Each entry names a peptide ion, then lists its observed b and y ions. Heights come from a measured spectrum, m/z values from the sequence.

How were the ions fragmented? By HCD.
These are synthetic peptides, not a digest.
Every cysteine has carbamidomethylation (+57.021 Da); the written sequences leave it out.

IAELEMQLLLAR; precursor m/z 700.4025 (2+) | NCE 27
175.12 26 y(1)
185.13 45 b(2)
246.16 43 y(2)
314.17 79 b(3)
359.24 48 y(3)
472.32 42 y(4)
556.30 17 b(5)
585.41 30 y(5)
713.47 51 y(6)
844.51 100 y(7)
973.55 96 y(8)
1086.63 42 y(9)
1215.68 59 y(10)
1286.71 29 y(11)

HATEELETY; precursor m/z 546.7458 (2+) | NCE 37
182.08 100 y(1)
209.10 77 b(2)
283.13 56 y(2)
310.15 15 b(3)
439.19 24 b(4)
568.24 91 b(5)
681.32 57 b(6)
810.36 32 b(7)

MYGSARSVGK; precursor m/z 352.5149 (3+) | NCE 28
147.11 23 y(1)
204.13 32 y(2)
295.11 4 b(2)
303.20 2 y(3)
309.19 3 y(6)²⁺
352.71 23 y(7)²⁺
381.22 100 y(8)²⁺
390.23 4 y(4)
462.75 74 y(9)²⁺
546.34 5 y(5)
617.37 14 y(6)
704.40 25 y(7)
761.43 72 y(8)

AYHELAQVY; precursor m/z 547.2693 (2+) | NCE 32
182.08 100 y(1)
281.15 24 y(2)
343.17 5 b(6)²⁺
372.17 25 b(3)
407.20 8 b(7)²⁺
501.21 51 b(4)
614.29 55 b(5)
685.33 84 b(6)
813.39 80 b(7)
912.46 14 b(8)

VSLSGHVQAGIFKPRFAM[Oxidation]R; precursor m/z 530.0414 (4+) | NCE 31
175.12 7 y(1)
187.11 19 b(2)
397.21 3 y(6)²⁺
534.79 5 y(8)²⁺
558.64 10 y(14)³⁺
577.65 10 y(15)³⁺
581.30 6 b(6)
606.66 38 y(16)³⁺
619.84 7 y(10)²⁺
644.35 54 y(17)³⁺
655.36 8 y(11)²⁺
673.36 100 y(18)³⁺
719.39 22 y(12)²⁺
768.93 12 y(13)²⁺
837.46 5 y(14)²⁺